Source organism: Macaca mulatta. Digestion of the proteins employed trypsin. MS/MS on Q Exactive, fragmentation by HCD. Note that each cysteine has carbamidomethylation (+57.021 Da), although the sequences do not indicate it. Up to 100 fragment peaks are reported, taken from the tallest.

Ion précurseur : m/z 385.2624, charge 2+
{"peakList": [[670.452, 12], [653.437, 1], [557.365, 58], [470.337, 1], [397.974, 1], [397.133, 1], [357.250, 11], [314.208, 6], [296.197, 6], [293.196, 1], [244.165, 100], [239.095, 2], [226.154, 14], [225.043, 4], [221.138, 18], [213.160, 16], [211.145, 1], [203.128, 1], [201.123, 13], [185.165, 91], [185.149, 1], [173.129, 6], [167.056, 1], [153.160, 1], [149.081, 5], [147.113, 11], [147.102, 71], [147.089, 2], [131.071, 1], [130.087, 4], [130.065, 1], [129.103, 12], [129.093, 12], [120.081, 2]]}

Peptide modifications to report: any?
Modifications to report: none.

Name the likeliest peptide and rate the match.
#1 VISLLPK (confident, 99%)

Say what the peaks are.
m/z 129.103: y1-H2O+
m/z 130.087: y1-NH3+
m/z 147.113: y1+
m/z 173.129: IS-CO internal
m/z 185.165: a2+
m/z 201.123: IS internal
m/z 211.145: LP internal
m/z 213.160: b2+
m/z 226.154: y2-H2O+
m/z 244.165: y2+
m/z 296.197: ISL-H2O internal
m/z 314.208: ISL internal
m/z 357.250: y3+
m/z 470.337: y4+
m/z 557.365: y5+
m/z 670.452: y6+

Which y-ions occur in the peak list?
y1, y2, y3, y4, y5 and y6.